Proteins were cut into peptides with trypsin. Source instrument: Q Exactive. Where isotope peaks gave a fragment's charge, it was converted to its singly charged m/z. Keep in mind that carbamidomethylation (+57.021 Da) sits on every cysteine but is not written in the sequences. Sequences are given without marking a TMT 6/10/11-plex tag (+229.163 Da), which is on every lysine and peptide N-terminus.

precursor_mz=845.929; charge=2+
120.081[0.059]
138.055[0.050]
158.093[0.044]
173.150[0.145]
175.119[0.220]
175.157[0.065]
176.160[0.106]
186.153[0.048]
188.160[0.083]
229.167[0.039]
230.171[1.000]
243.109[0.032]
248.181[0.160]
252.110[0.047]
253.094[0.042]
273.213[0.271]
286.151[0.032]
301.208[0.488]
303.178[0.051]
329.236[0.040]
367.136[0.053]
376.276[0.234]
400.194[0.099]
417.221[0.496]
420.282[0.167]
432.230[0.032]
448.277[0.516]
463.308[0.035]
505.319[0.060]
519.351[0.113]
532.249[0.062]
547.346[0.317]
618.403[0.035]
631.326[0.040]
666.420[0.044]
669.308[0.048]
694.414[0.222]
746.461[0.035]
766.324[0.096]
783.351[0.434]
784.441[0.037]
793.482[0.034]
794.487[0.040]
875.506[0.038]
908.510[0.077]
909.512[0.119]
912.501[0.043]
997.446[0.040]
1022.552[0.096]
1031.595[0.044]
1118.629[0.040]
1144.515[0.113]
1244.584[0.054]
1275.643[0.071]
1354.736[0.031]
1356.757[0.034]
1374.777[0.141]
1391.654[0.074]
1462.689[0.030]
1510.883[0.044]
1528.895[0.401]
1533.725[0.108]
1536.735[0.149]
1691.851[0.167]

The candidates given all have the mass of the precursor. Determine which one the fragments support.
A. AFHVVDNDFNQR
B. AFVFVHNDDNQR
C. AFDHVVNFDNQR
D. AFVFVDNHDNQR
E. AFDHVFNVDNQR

Option D: AFVFVDNHDNQR.

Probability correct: 0.99
What each peak is: 120.081 immonium F, 158.093 y1-NH3, 175.119 y1, 230.171 whole tag, 243.109 NQ internal, 252.110 NH internal, 253.094 HD internal, 273.213 a1, 286.151 y2-NH3, 301.208 b1, 303.178 y2, 367.136 DNH internal, 400.194 y3-NH3, 417.221 y3, 420.282 a2, 448.277 b2, 519.351 a3, 532.249 y4, 547.346 b3, 666.420 a4, 669.308 y5, 694.414 b4, 766.324 y6-NH3, 783.351 y6, 793.482 b5, 908.510 b6, 997.446 y8, 1022.552 b7, 1144.515 y9